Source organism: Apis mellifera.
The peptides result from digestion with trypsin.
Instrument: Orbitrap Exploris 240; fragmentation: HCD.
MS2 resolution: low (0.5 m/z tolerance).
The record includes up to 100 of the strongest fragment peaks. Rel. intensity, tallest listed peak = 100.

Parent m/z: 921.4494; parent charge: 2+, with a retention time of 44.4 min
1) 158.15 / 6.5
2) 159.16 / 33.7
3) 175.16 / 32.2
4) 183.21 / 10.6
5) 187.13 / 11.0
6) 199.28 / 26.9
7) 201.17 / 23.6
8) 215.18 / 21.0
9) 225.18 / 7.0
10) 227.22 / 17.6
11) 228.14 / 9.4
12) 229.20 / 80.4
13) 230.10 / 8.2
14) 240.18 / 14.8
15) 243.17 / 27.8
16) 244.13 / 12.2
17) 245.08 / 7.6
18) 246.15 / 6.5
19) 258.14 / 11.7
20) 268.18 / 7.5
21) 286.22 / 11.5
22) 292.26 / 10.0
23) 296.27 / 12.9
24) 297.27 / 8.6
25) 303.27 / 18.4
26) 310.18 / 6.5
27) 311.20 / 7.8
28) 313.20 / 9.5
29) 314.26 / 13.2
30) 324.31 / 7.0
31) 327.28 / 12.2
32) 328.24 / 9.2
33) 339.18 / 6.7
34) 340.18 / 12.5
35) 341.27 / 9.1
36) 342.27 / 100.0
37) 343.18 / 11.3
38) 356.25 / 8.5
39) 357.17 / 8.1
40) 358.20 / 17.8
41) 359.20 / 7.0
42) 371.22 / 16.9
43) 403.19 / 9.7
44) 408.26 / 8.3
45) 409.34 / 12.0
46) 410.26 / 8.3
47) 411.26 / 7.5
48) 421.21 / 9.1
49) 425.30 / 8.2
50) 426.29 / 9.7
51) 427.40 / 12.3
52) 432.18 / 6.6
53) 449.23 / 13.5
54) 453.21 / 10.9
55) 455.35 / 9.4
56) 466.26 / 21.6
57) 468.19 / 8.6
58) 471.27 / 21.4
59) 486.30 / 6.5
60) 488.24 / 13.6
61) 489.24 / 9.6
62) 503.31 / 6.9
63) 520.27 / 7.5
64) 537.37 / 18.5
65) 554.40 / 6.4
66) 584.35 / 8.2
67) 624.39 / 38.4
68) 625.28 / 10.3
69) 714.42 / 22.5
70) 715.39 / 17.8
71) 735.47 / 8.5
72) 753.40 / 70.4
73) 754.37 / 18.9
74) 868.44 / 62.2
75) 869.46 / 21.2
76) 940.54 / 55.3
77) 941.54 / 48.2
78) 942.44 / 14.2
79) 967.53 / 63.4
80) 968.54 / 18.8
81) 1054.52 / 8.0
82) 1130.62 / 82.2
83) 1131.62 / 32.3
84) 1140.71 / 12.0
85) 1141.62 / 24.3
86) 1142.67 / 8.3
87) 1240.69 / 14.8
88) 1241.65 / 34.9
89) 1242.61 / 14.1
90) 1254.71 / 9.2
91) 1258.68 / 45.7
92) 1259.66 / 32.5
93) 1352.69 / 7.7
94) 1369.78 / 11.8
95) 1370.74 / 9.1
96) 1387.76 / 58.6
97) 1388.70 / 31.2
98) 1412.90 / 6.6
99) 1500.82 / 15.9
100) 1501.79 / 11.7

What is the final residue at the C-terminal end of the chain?
Arginine [R].

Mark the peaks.
y1+ +R (175.16) | y2+ +Q (303.27) | y3+ +Y (466.26) | y4+ +A (537.37) | y5+ +S (624.39) | y6+ +E (753.40) | y7+ +D (868.44) | y8+ +V (967.53) | y9+ +Y (1130.62) | y10+ +Q (1258.68) | y11+ +E (1387.76) | y12+ +L (1500.82) | b2+ +LD (229.20) | b3+ +L (342.27) | b4+ +L (455.35) | b5+ +E (584.35) | y1-NH3+ (158.15) | y2-NH3+ (286.22) | y4-NH3+ (520.27) | y10-NH3+ (1241.65) | b3-H2O+ (324.31) | a2+ (201.17) | a3+ (314.26) | a4+ (427.40) | y5+ isotope (625.28) | y6+ isotope (754.37) | y7+ isotope (869.46) | y8+ isotope (968.54) | y9+ isotope (1131.62) | y10-NH3+ isotope (1242.61) | y10+ isotope (1259.66) | y11+ isotope (1388.70) | y12+ isotope (1501.79)

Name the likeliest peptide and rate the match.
{"LDLLEQYVDESAYQR": "99%"}

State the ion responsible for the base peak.
What appears at m/z 342.27 is b3+, namely the first 3 residues (LDL), charge 1+.

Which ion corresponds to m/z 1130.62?
It is y9+ at m/z 1130.62: the last 9 residues (YVDESAYQR), charge 1+.

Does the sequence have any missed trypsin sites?
No.

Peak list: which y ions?
y1, y2, y3, y4, y5, y6, y7, y8, y9, y10, y11 and y12.